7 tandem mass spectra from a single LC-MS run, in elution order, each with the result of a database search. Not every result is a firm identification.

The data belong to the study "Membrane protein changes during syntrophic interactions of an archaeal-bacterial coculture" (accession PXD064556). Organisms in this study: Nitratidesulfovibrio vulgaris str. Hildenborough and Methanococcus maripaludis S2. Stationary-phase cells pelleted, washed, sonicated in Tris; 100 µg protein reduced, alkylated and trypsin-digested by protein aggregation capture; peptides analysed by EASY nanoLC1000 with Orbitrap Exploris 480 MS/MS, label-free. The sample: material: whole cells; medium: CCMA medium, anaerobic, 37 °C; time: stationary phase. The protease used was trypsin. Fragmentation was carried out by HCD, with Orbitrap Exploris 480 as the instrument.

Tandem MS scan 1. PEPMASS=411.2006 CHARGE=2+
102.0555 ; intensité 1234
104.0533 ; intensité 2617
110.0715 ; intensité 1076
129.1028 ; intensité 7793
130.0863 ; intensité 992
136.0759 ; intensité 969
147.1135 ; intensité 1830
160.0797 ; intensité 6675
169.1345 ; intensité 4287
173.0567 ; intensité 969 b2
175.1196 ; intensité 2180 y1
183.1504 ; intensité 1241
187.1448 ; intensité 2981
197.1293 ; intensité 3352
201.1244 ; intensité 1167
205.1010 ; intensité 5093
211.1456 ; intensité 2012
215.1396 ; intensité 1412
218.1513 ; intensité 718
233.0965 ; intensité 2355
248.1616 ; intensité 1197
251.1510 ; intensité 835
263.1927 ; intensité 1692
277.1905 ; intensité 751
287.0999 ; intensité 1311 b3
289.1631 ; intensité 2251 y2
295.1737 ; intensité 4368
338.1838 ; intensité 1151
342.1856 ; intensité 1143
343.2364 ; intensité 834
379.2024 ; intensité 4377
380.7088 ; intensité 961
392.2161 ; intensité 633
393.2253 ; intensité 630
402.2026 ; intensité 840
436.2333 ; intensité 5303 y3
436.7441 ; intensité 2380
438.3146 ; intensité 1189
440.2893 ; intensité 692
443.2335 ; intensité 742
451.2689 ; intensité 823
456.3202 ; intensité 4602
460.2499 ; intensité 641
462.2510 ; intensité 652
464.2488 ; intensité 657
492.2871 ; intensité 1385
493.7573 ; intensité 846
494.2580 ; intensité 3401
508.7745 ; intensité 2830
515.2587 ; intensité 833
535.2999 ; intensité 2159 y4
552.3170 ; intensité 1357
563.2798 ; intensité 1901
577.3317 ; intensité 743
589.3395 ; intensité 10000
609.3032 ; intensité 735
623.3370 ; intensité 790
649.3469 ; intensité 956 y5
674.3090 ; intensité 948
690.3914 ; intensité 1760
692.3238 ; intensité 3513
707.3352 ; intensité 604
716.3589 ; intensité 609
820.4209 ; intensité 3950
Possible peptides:
* DGNVFNR (very likely, 90%)
Likely interfering peptide: TIKLPAPVKEGNSSAK (4+, m/z 410.74): y1 = 147.1135 | b2 = 215.1396 | y2 = 218.1513 | b3 = 343.2364 | y4 = 392.2161 | b4 = 456.3202 | y6 = 563.2798 | y7 = 692.3238 | y8 = 820.4209

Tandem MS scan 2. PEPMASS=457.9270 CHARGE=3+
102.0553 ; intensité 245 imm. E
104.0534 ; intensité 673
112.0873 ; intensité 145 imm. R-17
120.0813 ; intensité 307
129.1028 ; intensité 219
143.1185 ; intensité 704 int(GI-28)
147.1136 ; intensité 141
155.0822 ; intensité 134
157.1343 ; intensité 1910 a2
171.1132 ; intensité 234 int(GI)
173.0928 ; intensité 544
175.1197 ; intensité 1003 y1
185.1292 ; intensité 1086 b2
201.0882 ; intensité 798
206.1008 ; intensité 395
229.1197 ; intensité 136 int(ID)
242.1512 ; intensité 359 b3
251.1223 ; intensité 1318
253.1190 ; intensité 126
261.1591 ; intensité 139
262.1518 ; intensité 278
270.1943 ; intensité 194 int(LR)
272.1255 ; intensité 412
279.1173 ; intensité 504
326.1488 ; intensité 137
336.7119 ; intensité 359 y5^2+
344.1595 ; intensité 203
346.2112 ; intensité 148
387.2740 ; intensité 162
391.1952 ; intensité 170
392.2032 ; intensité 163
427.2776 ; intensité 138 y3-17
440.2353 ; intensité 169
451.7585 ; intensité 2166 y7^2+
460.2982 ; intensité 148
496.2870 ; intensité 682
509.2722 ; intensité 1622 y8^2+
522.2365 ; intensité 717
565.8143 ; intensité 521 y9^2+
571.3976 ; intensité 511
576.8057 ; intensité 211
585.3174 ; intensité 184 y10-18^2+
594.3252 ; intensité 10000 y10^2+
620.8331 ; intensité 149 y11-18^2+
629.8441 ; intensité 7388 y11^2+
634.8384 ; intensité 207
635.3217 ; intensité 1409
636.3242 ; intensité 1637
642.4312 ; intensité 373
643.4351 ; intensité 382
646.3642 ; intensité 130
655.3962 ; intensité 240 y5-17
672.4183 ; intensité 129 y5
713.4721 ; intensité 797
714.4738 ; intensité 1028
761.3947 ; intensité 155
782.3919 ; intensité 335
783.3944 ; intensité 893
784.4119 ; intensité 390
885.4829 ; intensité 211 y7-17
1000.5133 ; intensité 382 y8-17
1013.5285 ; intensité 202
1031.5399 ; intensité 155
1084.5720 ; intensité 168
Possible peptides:
* LAGIDTEEVLRR (near certain, 99%)
Likely interfering peptide: MFIMESR (2+, m/z 457.22): y2 = 262.1518 | b2 = 279.1173 | y3 = 391.1952 | b3 = 392.2032 | y4 = 522.2365 | y5 = 635.3217 | y6 = 782.3919

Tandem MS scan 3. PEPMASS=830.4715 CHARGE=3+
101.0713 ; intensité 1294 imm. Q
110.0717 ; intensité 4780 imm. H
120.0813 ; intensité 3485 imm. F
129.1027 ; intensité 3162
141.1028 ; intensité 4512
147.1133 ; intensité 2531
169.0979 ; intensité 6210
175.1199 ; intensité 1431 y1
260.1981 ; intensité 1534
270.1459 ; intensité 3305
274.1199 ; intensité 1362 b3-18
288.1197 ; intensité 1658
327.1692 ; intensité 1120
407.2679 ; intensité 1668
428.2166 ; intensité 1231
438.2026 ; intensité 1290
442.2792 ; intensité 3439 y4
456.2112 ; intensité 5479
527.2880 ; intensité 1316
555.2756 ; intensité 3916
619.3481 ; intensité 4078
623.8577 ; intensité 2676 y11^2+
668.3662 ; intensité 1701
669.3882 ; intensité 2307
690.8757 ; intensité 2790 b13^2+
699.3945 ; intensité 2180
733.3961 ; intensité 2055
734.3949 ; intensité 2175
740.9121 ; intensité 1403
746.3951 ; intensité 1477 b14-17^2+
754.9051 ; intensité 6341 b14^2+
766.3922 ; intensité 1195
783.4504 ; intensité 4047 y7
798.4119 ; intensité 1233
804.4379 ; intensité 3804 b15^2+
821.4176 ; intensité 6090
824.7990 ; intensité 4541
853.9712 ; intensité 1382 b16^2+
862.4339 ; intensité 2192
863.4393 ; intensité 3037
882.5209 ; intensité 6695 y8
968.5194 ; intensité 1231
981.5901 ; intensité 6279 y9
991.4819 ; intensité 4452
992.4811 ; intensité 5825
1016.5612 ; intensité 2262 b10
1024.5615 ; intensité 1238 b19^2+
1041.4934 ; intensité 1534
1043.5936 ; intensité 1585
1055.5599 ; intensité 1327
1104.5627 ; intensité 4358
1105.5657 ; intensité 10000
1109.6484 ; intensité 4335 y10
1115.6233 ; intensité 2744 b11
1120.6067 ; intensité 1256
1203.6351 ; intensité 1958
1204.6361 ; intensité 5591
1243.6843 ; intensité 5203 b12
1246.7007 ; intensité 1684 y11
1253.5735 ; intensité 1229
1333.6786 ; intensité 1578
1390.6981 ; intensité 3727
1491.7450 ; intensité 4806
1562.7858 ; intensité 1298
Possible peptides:
* GSFLIDRAGVVQHQVVNNLPLGR (very likely, 90%)

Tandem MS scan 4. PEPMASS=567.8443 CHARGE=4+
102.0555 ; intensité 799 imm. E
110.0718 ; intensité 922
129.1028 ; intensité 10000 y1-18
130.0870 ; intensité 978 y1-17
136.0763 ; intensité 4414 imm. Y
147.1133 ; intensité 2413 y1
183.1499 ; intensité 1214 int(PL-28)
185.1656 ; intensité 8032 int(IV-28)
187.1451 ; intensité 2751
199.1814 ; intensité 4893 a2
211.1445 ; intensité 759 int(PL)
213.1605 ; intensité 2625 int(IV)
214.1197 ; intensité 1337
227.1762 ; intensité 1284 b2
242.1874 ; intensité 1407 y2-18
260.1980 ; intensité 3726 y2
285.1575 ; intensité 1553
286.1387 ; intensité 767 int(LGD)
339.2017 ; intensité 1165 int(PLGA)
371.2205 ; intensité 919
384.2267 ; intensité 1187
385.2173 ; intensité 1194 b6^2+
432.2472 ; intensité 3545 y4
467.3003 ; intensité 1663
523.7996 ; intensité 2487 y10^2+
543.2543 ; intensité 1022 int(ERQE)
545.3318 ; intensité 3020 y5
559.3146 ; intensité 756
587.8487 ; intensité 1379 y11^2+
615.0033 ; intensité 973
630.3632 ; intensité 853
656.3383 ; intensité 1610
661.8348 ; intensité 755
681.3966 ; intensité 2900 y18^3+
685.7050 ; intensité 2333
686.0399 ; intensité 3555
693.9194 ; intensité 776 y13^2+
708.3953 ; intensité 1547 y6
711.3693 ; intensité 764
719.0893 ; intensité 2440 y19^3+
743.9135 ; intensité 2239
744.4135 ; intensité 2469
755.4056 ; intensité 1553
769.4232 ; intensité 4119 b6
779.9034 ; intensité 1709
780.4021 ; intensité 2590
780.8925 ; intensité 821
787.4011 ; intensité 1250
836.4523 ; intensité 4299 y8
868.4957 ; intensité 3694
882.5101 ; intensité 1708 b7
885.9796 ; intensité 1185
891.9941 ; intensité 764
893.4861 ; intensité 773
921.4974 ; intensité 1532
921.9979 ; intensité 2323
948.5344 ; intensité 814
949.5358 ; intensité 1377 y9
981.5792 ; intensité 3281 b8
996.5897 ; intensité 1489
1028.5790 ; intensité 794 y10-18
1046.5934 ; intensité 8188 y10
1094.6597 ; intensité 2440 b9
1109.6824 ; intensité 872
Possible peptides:
* LLERQEIVIKPLGAYLGDLK (near certain, 99%)

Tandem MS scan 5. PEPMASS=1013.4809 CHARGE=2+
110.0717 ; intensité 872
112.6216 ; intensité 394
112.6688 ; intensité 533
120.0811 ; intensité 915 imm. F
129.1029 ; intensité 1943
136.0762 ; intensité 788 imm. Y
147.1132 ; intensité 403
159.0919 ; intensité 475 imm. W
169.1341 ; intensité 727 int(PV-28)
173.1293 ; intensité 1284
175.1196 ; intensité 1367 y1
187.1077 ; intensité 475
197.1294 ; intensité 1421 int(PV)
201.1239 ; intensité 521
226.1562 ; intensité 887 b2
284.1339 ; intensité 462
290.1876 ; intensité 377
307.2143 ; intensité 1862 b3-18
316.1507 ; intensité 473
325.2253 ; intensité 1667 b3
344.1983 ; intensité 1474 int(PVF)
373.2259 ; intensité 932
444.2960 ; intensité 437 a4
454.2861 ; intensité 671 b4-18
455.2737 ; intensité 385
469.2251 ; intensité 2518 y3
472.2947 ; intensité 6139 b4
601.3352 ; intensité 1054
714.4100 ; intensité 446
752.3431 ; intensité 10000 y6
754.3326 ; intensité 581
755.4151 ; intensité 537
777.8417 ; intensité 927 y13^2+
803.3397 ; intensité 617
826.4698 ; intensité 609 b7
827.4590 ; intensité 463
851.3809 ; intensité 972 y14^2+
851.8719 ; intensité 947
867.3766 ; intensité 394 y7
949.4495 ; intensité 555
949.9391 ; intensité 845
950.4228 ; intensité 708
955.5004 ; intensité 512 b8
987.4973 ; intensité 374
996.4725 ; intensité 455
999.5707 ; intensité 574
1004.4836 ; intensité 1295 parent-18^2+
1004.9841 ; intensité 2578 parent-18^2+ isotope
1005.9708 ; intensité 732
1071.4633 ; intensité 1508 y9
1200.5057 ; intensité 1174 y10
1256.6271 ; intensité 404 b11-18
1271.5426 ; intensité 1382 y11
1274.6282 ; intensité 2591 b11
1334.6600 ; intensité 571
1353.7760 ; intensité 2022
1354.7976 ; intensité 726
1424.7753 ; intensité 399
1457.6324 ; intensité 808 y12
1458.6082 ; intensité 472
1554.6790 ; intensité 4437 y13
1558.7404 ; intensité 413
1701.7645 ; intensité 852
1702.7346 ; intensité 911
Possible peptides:
* KPVFPWAEGFDPADMYR (near certain, 99%)

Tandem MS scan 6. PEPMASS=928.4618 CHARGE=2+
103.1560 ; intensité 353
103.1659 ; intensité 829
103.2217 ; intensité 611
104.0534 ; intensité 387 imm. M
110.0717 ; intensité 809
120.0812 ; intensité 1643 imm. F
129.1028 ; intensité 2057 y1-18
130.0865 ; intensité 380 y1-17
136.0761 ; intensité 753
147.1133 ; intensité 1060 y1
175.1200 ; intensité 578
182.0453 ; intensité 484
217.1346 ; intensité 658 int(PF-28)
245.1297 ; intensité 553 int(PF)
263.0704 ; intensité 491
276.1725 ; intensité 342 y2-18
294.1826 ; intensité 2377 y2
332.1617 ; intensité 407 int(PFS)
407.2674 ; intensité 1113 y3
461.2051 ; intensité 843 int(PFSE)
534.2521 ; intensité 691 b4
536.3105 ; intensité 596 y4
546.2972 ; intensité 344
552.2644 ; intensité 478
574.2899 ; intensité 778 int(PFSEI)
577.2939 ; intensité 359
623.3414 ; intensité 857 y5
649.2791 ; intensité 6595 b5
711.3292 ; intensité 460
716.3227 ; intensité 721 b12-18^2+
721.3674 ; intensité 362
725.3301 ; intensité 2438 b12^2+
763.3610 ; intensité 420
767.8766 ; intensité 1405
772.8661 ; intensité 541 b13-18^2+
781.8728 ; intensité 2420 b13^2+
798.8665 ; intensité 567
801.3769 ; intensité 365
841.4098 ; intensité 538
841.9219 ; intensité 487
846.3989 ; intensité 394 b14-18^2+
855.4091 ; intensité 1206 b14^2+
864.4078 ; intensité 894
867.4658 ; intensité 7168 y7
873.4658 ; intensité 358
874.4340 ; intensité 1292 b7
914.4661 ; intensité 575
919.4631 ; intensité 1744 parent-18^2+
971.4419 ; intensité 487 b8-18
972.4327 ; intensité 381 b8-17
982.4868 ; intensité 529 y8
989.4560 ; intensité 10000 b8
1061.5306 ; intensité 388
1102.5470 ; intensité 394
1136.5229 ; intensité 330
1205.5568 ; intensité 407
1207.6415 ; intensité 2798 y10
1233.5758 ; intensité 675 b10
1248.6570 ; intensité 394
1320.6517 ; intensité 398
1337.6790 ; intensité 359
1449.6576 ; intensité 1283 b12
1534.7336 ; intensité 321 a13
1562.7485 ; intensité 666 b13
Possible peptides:
* (+42.01)-MFGRDPKDPFSEIFK (near certain, 99%)

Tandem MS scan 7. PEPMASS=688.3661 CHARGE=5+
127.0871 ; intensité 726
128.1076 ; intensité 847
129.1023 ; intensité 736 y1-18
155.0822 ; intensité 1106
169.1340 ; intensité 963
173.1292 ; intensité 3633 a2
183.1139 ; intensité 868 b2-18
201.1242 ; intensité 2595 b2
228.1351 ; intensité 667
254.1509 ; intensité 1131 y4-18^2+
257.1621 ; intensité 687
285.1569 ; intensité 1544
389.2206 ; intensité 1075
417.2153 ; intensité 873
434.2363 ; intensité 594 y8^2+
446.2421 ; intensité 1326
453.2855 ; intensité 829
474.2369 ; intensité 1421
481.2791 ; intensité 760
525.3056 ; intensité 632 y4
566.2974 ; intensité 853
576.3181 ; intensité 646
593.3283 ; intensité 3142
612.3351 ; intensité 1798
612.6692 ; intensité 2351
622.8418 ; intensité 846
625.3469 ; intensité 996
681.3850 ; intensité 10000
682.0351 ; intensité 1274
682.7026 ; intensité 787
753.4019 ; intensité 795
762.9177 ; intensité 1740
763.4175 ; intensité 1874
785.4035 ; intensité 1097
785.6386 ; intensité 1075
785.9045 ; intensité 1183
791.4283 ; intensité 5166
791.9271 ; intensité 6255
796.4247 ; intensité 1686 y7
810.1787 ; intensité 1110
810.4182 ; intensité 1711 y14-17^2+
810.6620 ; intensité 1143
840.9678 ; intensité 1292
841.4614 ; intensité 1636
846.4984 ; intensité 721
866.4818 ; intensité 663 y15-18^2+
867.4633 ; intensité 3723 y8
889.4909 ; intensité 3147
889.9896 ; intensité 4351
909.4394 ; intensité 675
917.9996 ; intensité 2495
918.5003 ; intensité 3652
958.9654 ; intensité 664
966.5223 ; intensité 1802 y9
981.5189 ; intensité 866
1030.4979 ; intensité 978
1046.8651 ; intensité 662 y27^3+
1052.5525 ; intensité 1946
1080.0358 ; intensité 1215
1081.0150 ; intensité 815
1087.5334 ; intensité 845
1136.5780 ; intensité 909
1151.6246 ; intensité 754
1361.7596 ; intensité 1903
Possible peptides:
* VTVGSVAHPMEEKHWIEWIELVADGVSYKK (toss-up, 60%)